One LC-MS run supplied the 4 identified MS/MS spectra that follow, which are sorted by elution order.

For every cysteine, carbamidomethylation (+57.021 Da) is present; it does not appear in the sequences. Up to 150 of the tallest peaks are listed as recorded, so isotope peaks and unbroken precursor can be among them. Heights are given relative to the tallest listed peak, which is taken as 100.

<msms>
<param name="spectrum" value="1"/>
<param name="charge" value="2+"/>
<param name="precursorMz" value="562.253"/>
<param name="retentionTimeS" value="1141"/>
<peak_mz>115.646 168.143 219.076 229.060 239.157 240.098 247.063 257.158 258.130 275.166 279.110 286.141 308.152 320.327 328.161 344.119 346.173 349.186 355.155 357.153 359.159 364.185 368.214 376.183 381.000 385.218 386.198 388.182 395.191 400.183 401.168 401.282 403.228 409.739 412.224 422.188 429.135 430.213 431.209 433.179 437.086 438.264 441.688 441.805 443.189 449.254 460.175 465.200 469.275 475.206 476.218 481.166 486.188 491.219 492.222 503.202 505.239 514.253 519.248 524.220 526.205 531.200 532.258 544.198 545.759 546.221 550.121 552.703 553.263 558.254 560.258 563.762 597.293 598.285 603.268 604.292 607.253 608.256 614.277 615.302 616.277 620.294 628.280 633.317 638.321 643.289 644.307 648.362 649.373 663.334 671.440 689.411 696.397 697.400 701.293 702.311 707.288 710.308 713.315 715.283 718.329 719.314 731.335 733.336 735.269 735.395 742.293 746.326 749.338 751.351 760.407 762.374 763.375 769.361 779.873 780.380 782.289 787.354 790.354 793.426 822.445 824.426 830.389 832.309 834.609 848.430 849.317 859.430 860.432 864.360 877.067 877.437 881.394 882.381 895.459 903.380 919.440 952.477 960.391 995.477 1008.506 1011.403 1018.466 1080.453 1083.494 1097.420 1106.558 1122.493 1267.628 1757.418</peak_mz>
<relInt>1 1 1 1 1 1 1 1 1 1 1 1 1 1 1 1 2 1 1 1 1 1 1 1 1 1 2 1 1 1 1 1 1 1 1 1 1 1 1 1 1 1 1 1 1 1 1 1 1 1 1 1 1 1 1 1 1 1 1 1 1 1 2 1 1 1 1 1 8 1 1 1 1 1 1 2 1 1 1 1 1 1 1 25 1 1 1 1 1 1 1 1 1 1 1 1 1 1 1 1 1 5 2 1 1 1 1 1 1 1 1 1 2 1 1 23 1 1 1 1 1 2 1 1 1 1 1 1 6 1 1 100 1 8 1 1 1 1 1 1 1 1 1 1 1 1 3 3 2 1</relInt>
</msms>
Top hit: DMPFTEQQK
Chance of being right: 90%
Modified residues: none; Formula: C48H74N12O17S; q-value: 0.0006
Interpreted peaks:
219.08,a2
229.06,b2-H2O
258.13,y4-NH3²⁺
275.17,y2
359.16,int. TEQ
385.22,y3-H2O
386.20,y3-NH3
403.23,y3
430.21,y7-H2O²⁺
514.25,y4-H2O
553.26,precursor-H2O²⁺
615.30,y5-H2O
633.32,y5
731.34,int. PFTEQQ
762.37,y6-H2O
763.38,y6-NH3
780.38,y6
832.31,b7-NH3
859.43,y7-H2O
860.43,y7-NH3
877.44,y7
960.39,b8-NH3

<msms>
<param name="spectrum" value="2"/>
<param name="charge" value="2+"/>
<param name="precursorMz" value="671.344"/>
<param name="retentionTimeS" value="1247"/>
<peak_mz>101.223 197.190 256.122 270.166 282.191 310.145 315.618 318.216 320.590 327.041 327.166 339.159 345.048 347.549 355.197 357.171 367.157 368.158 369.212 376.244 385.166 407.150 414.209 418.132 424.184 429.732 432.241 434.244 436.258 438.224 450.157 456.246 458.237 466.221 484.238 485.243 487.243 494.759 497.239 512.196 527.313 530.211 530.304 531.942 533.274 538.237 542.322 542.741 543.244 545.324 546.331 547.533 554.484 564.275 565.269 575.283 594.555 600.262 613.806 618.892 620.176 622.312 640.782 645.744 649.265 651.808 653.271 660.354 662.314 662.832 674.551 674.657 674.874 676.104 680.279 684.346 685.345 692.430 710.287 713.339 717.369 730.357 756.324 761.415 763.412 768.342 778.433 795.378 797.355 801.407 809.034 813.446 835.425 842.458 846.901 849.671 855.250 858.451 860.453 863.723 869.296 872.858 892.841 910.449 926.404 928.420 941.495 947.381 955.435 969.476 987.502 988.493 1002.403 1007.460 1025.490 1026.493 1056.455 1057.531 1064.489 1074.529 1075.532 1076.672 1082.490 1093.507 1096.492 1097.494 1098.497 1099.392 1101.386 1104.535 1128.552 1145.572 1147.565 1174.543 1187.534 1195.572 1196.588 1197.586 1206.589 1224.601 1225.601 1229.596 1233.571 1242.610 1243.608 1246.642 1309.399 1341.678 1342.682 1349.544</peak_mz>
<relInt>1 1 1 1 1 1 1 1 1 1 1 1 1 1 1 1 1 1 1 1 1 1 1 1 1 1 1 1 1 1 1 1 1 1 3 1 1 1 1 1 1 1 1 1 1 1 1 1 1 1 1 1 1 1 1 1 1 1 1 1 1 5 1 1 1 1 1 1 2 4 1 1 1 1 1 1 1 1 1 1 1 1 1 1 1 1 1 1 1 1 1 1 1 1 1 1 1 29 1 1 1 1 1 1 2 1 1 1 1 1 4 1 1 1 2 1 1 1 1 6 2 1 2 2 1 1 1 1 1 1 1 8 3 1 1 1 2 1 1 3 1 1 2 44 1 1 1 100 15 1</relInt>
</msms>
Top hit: VPASEPTDIDGIK
Chance of being right: 99%
Modified residues: none; Formula: C58H96N14O22; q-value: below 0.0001
Interpreted peaks:
355.20,b4
429.73,y8²⁺
432.24,y4
456.25,a5
466.22,b5-H2O
484.24,b5
485.24,b5+i
527.31,y5-H2O
545.32,y5
546.33,y5+i
564.28,y11-H2O²⁺
660.35,y6
662.83,precursor-NH3²⁺
761.42,y7
797.36,b8
858.45,y8
910.45,b9
969.48,y9-H2O
987.50,y9
1007.46,b10-H2O
1025.49,b10
1026.49,b10+i
1064.49,b11-H2O
1074.53,y10
1075.53,y10+i
1082.49,b11
1128.55,y11-NH3
1145.57,y11
1195.57,b12
1224.60,y12-H2O
1225.60,y12-H2O+i
1242.61,y12
1243.61,y12+i
1341.68,precursor
1342.68,precursor+i

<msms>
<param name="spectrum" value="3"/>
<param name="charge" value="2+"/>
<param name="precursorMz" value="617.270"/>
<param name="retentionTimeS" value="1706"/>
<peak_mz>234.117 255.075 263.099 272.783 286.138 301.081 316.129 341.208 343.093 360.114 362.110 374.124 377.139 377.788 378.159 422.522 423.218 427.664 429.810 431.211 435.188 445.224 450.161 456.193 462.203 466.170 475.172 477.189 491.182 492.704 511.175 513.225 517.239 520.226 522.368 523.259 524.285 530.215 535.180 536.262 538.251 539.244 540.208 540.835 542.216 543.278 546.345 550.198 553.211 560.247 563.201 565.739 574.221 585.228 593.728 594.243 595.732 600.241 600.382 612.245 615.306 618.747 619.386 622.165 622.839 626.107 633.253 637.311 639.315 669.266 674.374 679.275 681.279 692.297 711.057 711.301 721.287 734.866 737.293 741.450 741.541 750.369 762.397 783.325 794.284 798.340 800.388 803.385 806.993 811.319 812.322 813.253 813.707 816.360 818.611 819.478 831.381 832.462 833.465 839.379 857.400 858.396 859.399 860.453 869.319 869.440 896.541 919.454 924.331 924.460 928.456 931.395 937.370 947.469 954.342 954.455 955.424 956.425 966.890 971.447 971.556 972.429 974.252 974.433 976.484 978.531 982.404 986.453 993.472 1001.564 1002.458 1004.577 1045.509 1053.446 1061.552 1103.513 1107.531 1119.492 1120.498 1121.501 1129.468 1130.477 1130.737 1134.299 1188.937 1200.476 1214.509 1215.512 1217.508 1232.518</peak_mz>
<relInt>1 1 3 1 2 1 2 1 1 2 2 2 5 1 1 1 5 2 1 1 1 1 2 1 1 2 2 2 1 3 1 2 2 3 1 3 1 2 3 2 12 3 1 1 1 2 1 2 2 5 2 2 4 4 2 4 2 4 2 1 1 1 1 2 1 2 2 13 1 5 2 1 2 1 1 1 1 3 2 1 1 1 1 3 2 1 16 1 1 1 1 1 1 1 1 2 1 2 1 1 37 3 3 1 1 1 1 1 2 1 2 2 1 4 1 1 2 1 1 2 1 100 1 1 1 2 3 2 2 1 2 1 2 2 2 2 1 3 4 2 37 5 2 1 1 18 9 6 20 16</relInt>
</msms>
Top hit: NFDGYVDFEK
Chance of being right: 99%
Modified residues: none; Formula: C57H76N12O19; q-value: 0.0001
Interpreted peaks:
263.10,int. FD
360.11,b3-NH3
377.14,b3
423.22,y3
520.23,y4-H2O
538.25,y4
560.25,y9²⁺
637.31,y5
679.28,b6-NH3
783.33,a7
794.28,b7-NH3
800.39,y6
811.32,b7
812.32,b7+i
839.38,y7-H2O
857.40,y7
858.40,y7+i
859.40,y7+2i
972.43,y8
1119.49,y9
1120.50,y9+i
1121.50,y9+2i

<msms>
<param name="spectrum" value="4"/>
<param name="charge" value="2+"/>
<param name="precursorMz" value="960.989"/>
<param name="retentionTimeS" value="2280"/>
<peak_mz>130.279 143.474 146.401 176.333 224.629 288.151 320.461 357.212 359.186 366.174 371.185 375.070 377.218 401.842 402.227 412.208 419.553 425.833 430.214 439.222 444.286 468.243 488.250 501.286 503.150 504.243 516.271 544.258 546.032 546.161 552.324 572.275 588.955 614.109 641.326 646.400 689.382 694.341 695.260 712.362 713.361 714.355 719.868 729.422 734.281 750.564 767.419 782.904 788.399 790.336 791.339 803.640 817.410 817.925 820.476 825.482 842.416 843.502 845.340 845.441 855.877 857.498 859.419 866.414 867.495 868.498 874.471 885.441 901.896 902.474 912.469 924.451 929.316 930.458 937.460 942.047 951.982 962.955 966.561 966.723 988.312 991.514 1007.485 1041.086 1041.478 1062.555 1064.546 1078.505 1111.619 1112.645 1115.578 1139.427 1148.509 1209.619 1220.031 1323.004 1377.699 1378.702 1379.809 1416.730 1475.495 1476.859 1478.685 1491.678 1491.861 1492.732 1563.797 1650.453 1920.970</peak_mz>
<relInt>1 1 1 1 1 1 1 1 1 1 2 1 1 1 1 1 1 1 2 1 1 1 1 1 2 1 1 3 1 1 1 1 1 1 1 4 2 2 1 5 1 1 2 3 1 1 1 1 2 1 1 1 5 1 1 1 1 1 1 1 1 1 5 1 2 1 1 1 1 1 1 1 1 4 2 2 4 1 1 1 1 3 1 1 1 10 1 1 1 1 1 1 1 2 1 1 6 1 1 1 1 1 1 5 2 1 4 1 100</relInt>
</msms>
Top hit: SSLAAGGPAFAFDGVEGVLR
Chance of being right: 90%
Modified residues: none; Formula: C86H133N23O27; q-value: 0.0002
Interpreted peaks:
288.15,b3
359.19,b4
412.21,b5-H2O
444.29,y4
516.27,a7
544.26,b7
641.33,b8
694.34,b9-H2O
712.36,b9
713.36,b9+i
729.42,y7
817.41,y17²⁺
859.42,b10
930.46,b11
951.98,precursor-H2O²⁺
991.51,y9
1062.56,y10
1209.62,y11
1377.70,y13
1378.70,y13+i
1416.73,y14-H2O
1920.97,precursor

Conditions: The material is from Periconia digitata. Proteomic data were generated to support genome annotation of the fungus Periconia digitata, grown in several liquid media. Mycelium proteins were extracted sequentially with different buffers and analysed by LC-MS/MS. Recorded for this sample: strain: Y3 (CNCM I-4278); material: mycelium. Peptides were produced with trypsin as the protease. The mass spectrometer was timsTOF Pro.